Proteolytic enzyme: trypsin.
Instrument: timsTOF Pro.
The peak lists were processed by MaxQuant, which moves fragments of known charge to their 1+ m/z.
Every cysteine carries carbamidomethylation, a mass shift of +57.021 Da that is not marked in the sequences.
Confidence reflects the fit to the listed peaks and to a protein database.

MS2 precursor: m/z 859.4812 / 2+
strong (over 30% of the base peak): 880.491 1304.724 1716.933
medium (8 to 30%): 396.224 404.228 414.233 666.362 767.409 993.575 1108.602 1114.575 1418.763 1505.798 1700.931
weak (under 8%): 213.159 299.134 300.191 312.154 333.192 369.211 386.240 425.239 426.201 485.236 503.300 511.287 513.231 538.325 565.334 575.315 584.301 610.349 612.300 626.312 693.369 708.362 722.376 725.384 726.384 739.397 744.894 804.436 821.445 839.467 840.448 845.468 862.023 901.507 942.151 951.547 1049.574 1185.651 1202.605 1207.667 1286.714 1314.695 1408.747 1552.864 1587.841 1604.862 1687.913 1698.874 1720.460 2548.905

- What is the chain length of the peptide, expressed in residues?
  Number of residues: 15.

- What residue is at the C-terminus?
  Lysine, K.

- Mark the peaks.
  y2 = 333.192, y3 = 404.228, y4 = 503.300, y5 = 666.362, y6 = 767.409, y7 = 880.491, y8 = 993.575, y9 = 1108.602, y10 = 1207.667, y11 = 1304.724, y12 = 1418.763, y13 = 1505.798, y14 = 1604.862, b2 = 213.159, b3 = 300.191, b4 = 414.233, b5 = 511.287, b6 = 610.349, b7 = 725.384, b9 = 951.547, y11-H2O = 1286.714, y13-NH3++ = 744.894, y14-NH3 = 1587.841, b4-H2O = 396.224, b7-NH3 = 708.362, b8-NH3 = 821.445, a4 = 386.240, int(SNP) = 299.134, int(PVD) = 312.154, int(PVDI) = 425.239, int(PVDIL) = 538.325

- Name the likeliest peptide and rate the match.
  IVSNPVDILTYVAWK
Estimated probability: 99%

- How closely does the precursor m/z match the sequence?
  That is an error of +1.6 ppm, since the calculated m/z is 859.4798.

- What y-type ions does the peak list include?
  y2, y3, y4, y5, y6, y7, y8, y9, y10, y11, y12, y13 and y14.

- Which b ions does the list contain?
  b2, b3, b4, b5, b6, b7 and b9.

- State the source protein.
  L-lactate dehydrogenase A chain (Ldha, P06151), residues 135 to 149.